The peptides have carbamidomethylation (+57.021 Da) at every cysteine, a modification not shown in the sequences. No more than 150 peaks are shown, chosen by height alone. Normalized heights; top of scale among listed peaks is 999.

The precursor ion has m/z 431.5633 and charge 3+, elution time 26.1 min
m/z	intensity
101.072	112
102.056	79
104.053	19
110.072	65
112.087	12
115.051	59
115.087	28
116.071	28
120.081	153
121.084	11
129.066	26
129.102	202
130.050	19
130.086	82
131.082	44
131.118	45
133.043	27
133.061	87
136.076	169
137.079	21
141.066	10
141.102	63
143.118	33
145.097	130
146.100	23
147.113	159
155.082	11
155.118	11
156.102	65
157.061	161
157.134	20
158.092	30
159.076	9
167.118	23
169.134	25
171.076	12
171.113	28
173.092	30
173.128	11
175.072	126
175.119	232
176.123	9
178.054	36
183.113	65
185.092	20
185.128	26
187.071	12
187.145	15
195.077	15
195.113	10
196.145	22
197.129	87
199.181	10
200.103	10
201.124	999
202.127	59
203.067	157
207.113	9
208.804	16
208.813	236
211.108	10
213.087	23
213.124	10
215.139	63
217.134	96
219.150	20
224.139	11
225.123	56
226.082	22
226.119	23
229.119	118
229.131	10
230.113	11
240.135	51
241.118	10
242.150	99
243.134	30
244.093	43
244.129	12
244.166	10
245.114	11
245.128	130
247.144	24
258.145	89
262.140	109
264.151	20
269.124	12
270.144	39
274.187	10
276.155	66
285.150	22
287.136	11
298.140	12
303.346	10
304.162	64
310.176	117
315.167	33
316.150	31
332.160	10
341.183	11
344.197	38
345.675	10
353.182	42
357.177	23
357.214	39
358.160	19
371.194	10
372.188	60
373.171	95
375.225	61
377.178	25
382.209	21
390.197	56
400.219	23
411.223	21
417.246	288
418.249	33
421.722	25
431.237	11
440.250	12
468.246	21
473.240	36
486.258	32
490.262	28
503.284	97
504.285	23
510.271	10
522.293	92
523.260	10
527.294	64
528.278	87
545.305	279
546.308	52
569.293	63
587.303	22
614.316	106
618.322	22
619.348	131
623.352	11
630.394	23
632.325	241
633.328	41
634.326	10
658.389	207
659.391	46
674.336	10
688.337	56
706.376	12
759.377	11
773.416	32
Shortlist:
* KEVETSPFVEK (prob. 99%)
Mods: none; Elemental formula: C58H93N13O20; Monoisotopic mass: 1291.6660 Da; Share of listed intensity explained: 18%; Bonds covered: 9 of 10; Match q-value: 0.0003; Observed mass: 1291.668 Da; Residues the ladder does not order: K1-E2
Peak identities:
  102.06 imm. E
  120.08 imm. F
  121.08 imm. F M+1
  129.10 y1-H2O
  130.09 y1-NH3
  147.11 y1
  240.14 b2-H2O
  241.12 b2-NH3
  258.15 b2
  276.16 y2
  285.15 b5-H2O++
  310.18 y5++
  357.21 b3
  375.23 y3
  468.25 b4-H2O
  486.26 b4
  504.29 y4-H2O
  522.29 y4
  569.29 b5-H2O
  587.30 b5
  619.35 y5
  674.34 b6
  706.38 y6

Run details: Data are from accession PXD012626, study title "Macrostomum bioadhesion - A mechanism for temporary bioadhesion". The specimen is from Macrostomum lignano. Experimental condition: strain: DV1; material: tail tissue; extract: deglycosylated. Proteolysis: trypsin. Data were collected with HCD fragmentation on Q Exactive.